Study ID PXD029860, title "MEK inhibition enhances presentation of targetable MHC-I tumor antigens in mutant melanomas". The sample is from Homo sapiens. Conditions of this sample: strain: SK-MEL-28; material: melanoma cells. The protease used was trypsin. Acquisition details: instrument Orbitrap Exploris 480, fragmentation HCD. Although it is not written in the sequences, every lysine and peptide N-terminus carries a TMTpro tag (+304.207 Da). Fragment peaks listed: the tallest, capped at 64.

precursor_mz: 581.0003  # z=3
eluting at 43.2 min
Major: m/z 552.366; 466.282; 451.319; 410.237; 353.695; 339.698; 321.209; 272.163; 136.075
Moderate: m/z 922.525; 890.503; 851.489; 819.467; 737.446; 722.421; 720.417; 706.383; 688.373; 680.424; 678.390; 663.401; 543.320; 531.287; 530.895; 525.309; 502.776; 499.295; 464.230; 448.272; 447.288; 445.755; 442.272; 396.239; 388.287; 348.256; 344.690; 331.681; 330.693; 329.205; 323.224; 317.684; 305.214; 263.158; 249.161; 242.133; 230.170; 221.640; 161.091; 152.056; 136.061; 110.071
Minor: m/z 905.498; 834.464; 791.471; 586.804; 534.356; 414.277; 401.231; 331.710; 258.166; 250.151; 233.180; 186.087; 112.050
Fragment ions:
y1 +K	451.319
y2 +T	552.366
y3 +Q	680.424
y4 +G	737.446
y5 +N	851.489
y6 +A	922.525
b1 +H	442.272
b1^2+	221.640
b2 +T	543.320
b2^2+	272.163
b3 +Y	706.383
b3^2+	353.695
b4 +L	819.467
b4^2+	410.237
b5 +A	890.503
b5^2+	445.755
b6^2+ +N	502.776
b7^2+ +G	531.287
y2-H2O	534.356
y3-NH3	663.401
y3-H2O^2+	331.710
y4-NH3	720.417
y5-NH3	834.464
y6-NH3	905.498
b2-H2O	525.309
b2-H2O^2+	263.158
b3-H2O	688.373
b3-H2O^2+	344.690
b4-H2O^2+	401.231
b8-NH3^2+	586.804
a1	414.277
a3	678.390
a4	791.471
internal-AN	186.087
imm H	110.071
imm Y	136.075
cleaved tag	305.214
Candidate: HTYLANGQTK (prob. 0.99)
Calculated mass: 1739.9816 Da
Mass error: -1.4 ppm
Share of listed intensity explained: 58%
From protein: Thioredoxin-interacting protein (TXNIP, Q9H3M7)
Taxon: Homo sapiens
Order not fixed by the main ion series: none